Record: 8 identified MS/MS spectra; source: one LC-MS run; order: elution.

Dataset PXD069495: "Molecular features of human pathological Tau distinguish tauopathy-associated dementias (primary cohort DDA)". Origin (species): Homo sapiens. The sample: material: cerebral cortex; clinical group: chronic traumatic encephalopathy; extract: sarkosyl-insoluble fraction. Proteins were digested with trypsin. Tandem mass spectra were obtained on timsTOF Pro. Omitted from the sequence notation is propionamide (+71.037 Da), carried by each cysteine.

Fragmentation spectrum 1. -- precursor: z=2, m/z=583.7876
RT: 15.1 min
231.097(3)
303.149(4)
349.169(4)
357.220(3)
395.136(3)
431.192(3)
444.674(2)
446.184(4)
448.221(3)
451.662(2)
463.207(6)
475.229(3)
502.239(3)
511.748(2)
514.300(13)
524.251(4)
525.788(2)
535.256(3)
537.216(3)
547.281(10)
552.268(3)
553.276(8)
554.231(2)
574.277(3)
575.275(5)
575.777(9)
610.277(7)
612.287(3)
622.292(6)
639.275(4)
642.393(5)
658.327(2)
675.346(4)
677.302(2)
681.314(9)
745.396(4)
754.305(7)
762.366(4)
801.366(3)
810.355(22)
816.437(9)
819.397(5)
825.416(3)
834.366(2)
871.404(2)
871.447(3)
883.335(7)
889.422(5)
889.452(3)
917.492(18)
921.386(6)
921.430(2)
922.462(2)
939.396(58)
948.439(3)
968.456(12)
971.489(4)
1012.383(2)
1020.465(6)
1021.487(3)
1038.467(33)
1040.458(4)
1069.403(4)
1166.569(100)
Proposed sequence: KVEEAFNCR
Confidence in the match: near certain, 99%
Calculated mass: 1165.5550 Da
Residues whose order the peaks leave open: C8-R9
Peak labels:
349.169,y2+
446.184,y3-NH3+
463.207,y3+
575.275,p-NH3++
610.277,y4+
681.314,y5+
810.355,y6+
921.386,y7-H2O+
939.396,y7+
1020.465,y8-H2O+
1038.467,y8+
1166.569,p+

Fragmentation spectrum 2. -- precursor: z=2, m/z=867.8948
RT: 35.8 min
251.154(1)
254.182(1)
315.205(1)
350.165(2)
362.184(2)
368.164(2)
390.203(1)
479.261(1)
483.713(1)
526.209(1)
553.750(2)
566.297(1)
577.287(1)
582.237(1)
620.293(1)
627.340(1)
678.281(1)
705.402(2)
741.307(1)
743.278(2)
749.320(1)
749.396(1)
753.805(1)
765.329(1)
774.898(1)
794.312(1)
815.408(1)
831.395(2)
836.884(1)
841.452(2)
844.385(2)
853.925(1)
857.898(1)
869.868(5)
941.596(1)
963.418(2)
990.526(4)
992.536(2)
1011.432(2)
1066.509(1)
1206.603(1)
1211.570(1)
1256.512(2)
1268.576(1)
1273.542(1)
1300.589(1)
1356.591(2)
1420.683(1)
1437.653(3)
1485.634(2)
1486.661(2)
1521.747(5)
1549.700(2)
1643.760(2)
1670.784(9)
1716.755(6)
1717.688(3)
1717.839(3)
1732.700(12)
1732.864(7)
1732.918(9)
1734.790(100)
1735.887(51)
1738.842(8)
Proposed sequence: HLEVSSASM(ox)AEDLCR
Confidence in the match: very likely, 90%
Calculated mass: 1733.7713 Da
Residues whose order the peaks leave open: H1-L2, E3-V4, S6-A7, S8-E11, L13-R15
Peak labels:
251.154,b2+
362.184,b3-H2O+
479.261,b4+
566.297,b5+
577.287,y4+
1011.432,y8+
1256.512,y11+
1273.542,b12+
1734.790,p+

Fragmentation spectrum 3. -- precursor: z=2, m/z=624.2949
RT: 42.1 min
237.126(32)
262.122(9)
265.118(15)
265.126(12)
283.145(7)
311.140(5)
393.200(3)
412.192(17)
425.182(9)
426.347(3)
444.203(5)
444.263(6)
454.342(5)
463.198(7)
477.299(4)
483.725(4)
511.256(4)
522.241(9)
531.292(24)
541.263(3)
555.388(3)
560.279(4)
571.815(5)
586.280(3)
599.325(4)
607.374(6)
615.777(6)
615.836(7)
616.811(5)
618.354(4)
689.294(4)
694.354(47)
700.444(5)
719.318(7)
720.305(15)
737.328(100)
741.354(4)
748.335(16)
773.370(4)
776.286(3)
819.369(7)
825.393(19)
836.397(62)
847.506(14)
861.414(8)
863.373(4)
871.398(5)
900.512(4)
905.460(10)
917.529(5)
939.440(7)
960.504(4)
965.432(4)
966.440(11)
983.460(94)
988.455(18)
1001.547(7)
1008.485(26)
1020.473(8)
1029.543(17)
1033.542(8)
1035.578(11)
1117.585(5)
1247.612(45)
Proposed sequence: TYFVNTEMSR
Confidence in the match: very likely, 90%
Calculated mass: 1246.5652 Da
Residues whose order the peaks leave open: T1-Y2, N5-T6, E7-R10
Peak labels:
237.126,a2+
265.118,b2+
283.145,internal-YF-CO
311.140,internal-YF
412.192,b3+
483.725,y8-NH3++
511.256,b4+
522.241,y4+
615.777,p-NH3++
719.318,y6-H2O+
720.305,y6-NH3+
737.328,y6+
819.369,y7-NH3+
836.397,y7+
966.440,y8-NH3+
983.460,y8+

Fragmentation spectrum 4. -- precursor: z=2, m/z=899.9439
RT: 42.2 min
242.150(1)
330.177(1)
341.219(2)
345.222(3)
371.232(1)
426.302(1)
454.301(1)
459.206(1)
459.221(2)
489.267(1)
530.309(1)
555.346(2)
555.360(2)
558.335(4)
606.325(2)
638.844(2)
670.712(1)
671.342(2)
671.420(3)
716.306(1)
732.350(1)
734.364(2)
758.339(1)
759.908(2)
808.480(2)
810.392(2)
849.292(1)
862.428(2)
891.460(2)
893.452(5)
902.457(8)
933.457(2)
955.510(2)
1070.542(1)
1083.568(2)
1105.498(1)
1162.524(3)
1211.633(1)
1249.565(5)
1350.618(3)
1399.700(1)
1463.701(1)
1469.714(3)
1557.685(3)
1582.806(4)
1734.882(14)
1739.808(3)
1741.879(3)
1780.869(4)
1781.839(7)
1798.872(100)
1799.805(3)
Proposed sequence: SELEEQQM(ox)HLNVGLR
Confidence in the match: very likely, 90%
Calculated mass: 1797.8679 Da
Residues whose order the peaks leave open: S1-E2, N11-V12, G13-R15
Peak labels:
345.222,y3+
459.206,b4+
558.335,y5+
606.325,y10++
671.420,y6+
716.306,b6+
808.480,y7+
955.510,y8+
1083.568,y9+
1211.633,y10+
1469.714,y12+
1582.806,y13+
1798.872,p+

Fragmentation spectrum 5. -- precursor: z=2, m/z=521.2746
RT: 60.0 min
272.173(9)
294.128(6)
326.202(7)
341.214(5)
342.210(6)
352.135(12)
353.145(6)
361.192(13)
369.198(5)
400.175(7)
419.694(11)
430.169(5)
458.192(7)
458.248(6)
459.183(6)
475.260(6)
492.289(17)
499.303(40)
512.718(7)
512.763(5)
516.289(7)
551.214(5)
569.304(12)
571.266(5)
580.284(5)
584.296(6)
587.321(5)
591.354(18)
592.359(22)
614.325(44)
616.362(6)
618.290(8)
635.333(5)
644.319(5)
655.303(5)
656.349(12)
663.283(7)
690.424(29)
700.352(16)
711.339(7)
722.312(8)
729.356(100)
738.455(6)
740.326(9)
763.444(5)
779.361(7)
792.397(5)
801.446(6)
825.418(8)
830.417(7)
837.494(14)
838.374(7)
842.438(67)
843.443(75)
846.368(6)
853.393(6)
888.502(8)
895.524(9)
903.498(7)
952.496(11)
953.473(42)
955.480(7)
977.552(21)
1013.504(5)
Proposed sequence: M(ox)GFVVTMLK
Confidence in the match: very likely, 90%
Calculated mass: 1040.5399 Da
Residues whose order the peaks leave open: M1-G2, T6-K9
Peak labels:
352.135,b3+
475.260,y4-NH3+
492.289,y4+
512.763,p-NH3++
587.321,b6-CH4SO+
591.354,y5+
690.424,y6+
837.494,y7+

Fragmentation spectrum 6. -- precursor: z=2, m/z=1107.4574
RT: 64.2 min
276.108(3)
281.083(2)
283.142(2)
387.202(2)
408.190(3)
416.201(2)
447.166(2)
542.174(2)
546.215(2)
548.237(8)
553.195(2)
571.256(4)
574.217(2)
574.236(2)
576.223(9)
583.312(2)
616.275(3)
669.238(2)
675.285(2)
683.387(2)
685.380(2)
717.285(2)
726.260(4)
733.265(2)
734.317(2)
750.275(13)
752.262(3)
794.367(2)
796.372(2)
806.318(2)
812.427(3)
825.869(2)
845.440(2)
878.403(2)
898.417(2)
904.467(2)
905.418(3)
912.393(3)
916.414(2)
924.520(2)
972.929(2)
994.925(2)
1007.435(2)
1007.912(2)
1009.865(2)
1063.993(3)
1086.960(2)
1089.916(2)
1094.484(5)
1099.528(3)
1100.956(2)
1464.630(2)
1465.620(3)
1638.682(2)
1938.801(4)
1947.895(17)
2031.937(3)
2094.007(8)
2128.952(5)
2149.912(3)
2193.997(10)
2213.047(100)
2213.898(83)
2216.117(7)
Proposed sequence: M(ox)QNWCPSWSEDETLCAR
Confidence in the match: very likely, 90%
Calculated mass: 2212.8976 Da
Residues whose order the peaks leave open: M1-Q2, N3-W4, P6-W8, D11-R17
Peak labels:
576.223,b4+
675.285,y11-H2O++
750.275,b5+
878.403,y7+
1007.435,y8+
1094.484,y9+
1464.630,y12+
1638.682,y13+
1938.801,y15+
2213.898,p+

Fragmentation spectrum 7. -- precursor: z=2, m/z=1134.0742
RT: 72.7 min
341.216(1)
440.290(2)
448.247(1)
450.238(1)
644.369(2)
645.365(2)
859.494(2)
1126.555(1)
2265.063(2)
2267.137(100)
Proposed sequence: GAVLVCDMSSNFLSKPVDVSK
Confidence in the match: very likely, 90%
Calculated mass: 2266.1337 Da
Residues whose order the peaks leave open: G1-L4, C6-L13, S14-K15, P16-V17, D18-K21
Peak labels:
341.216,b4+
440.290,b5+
448.247,y4+
644.369,y6+
859.494,y8+

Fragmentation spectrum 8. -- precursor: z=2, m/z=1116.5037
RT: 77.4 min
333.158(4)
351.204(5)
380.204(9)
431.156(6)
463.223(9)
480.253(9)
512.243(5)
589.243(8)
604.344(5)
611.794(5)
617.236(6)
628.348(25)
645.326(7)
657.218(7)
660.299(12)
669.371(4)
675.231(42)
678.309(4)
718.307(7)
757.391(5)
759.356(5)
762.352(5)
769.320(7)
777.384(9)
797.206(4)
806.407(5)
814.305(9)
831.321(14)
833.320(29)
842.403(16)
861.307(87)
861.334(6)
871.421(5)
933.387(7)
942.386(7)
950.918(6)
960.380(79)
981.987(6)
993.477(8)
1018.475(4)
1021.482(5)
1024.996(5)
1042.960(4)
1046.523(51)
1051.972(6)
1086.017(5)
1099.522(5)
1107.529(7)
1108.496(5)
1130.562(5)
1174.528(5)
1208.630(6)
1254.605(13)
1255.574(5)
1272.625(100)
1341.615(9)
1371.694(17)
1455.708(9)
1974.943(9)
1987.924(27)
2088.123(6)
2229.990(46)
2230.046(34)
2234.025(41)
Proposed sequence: (ac)-SDPEM(ox)GWVPEPPTM(ox)TLGASR
Confidence in the match: very likely, 90%
Calculated mass: 2230.9875 Da
Residues whose order the peaks leave open: P3-G6, P9-E10, P11-M14, T15-R20
Peak labels:
463.223,internal-TM(ox)TL
604.344,y6+
617.236,internal-PEM(ox)GW
657.218,b6-H2O+
675.231,b6+
861.307,b7+
960.380,b8+
1042.960,y19-H2O++
1046.523,y10+
1051.972,y19++
1208.630,y12-CH4SO+
1254.605,y12-H2O+
1255.574,y12-NH3+
1272.625,y12+
1371.694,y13+
1987.924,y18+